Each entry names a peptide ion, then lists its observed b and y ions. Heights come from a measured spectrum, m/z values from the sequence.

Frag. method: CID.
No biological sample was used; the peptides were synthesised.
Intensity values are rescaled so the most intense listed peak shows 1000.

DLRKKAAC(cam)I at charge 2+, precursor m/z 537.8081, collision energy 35
- 783.48 | 70 (b7)
- 712.45 | 30 (b6)
- 690.40 | 20 (y6)
- 641.41 | 50 (b5)
- 562.30 | 20 (y5)
- 513.31 | 30 (b4)
- 480.29 | 1000 (y8 2+)
- 472.26 | 230 (b8 2+)
- 434.21 | 10 (y4)
- 423.75 | 120 (y7 2+)
- 392.25 | 20 (b7 2+)
- 385.22 | 20 (b3)
- 363.17 | 10 (y3)
- 292.13 | 50 (y2)

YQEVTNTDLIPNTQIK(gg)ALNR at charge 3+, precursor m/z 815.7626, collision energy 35
- 1381.79 | 10 (y11)
- 1274.63 | 10 (b11)
- 1268.71 | 240 (y10)
- 1177.57 | 140 (b10)
- 1171.65 | 20 (y9)
- 1141.61 | 20 (y19 2+)
- 1136.08 | 10 (b19 2+)
- 1077.58 | 330 (y18 2+)
- 1064.49 | 60 (b9)
- 1057.61 | 30 (y8)
- 1022.52 | 10 (b17 2+)
- 1013.06 | 150 (y17 2+)
- 963.52 | 190 (y16 2+)
- 956.56 | 30 (y7)
- 951.41 | 40 (b8)
- 913.00 | 80 (y15 2+)
- 855.98 | 50 (y14 2+)
- 836.38 | 20 (b7)
- 828.51 | 60 (y6)
- 805.45 | 20 (y13 2+)
- 747.94 | 70 (y12 2+)
- 735.33 | 30 (b6)
- 715.42 | 60 (y5)
- 691.40 | 120 (y11 2+)
- 634.86 | 1000 (y10 2+)
- 621.29 | 20 (b5)
- 586.33 | 20 (y9 2+)
- 520.24 | 60 (b4)
- 473.28 | 70 (y4)
- 421.17 | 60 (b3)
- 414.76 | 10 (y6 2+)
- 402.25 | 10 (y3)
- 292.13 | 90 (b2)
- 289.16 | 10 (y2)

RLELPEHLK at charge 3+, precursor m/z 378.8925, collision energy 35
- 738.41 | 20 (b6)
- 623.35 | 520 (y5)
- 609.37 | 10 (b5)
- 526.30 | 130 (y4)
- 512.32 | 570 (b4)
- 494.78 | 110 (b8 2+)
- 489.78 | 30 (y8 2+)
- 438.24 | 170 (b7 2+)
- 399.24 | 860 (b3)
- 397.26 | 90 (y3)
- 369.71 | 90 (b6 2+)
- 368.72 | 350 (y6 2+)
- 312.18 | 1000 (y5 2+)
- 305.19 | 10 (b5 2+)
- 270.19 | 70 (b2)
- 260.20 | 50 (y2)
- 200.12 | 10 (b3 2+)
- 199.13 | 50 (y3 2+)
- 147.11 | 60 (y1)
- 130.60 | 40 (y2 2+)

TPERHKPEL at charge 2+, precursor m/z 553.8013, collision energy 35
- 908.49 | 49 (y7)
- 846.46 | 49 (b7)
- 779.45 | 148 (y6)
- 749.41 | 1000 (b6)
- 623.35 | 74 (y5)
- 621.31 | 86 (b5)
- 503.28 | 99 (y8 2+)
- 488.25 | 432 (b8 2+)
- 486.29 | 247 (y4)
- 484.25 | 74 (b4)
- 454.75 | 86 (y7 2+)
- 423.73 | 123 (b7 2+)
- 390.23 | 25 (y6 2+)
- 375.21 | 37 (b6 2+)
- 358.20 | 938 (y3)
- 328.15 | 37 (b3)
- 261.14 | 62 (y2)
- 242.63 | 62 (b4 2+)
- 199.11 | 86 (b2)

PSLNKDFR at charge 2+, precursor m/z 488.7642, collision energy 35
- 879.47 | 13 (y7)
- 792.44 | 51 (y6)
- 679.35 | 38 (y5)
- 655.34 | 615 (b6)
- 565.31 | 13 (y4)
- 540.31 | 38 (b5)
- 440.24 | 77 (y7 2+)
- 437.21 | 38 (y3)
- 412.22 | 13 (b4)
- 396.72 | 90 (y6 2+)
- 322.19 | 1000 (y2)
- 185.09 | 295 (b2)
- 175.12 | 51 (y1)

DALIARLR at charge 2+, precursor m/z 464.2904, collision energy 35
- 753.46 | 70 (b7)
- 640.38 | 40 (b6)
- 628.43 | 40 (y5)
- 515.34 | 60 (y4)
- 444.30 | 10 (y3)
- 413.24 | 10 (b4)
- 406.78 | 1000 (y7 2+)
- 371.26 | 70 (y6 2+)
- 314.72 | 40 (y5 2+)
- 300.16 | 70 (b3)
- 288.20 | 20 (y2)
- 187.07 | 40 (b2)
- 175.12 | 50 (y1)

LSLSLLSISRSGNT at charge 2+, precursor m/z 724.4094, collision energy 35
- 1247.70 | 20 (y12)
- 1214.71 | 80 (b12)
- 1157.69 | 90 (b11)
- 1134.61 | 170 (y11)
- 1070.66 | 300 (b10)
- 1047.58 | 190 (y10)
- 934.50 | 1000 (y9)
- 914.56 | 50 (b9)
- 827.52 | 60 (b8)
- 821.41 | 990 (y8)
- 734.38 | 260 (y7)
- 714.44 | 290 (b7)
- 667.87 | 80 (y13 2+)
- 664.88 | 860 (b13 2+)
- 627.41 | 150 (b6)
- 624.35 | 330 (y12 2+)
- 621.30 | 570 (y6)
- 607.86 | 60 (b12 2+)
- 579.35 | 30 (b11 2+)
- 567.81 | 20 (y11 2+)
- 535.83 | 70 (b10 2+)
- 534.26 | 230 (y5)
- 524.29 | 20 (y10 2+)
- 514.32 | 210 (b5)
- 401.24 | 80 (b4)
- 378.16 | 70 (y4)
- 314.21 | 30 (b3)
- 234.11 | 10 (y2)

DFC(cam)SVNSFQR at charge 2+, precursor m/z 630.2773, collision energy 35
- 1085.44 | 60 (b9)
- 997.45 | 190 (y8)
- 957.38 | 80 (b8)
- 837.42 | 520 (y7)
- 810.31 | 60 (b7)
- 750.39 | 310 (y6)
- 723.28 | 90 (b6)
- 651.32 | 1000 (y5)
- 609.23 | 390 (b5)
- 572.76 | 130 (y9 2+)
- 537.28 | 260 (y4)
- 510.17 | 100 (b4)
- 499.23 | 960 (y8 2+)
- 450.25 | 130 (y3)
- 423.13 | 290 (b3)
- 419.21 | 70 (y7 2+)
- 375.70 | 30 (y6 2+)
- 303.18 | 90 (y2)
- 263.10 | 60 (b2)

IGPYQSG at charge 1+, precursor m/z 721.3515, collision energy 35
- 646.32 | 190 (b6)
- 608.27 | 330 (y6)
- 559.29 | 660 (b5)
- 551.25 | 1000 (y5)
- 454.19 | 30 (y4)
- 431.23 | 110 (b4)
- 291.13 | 60 (y3)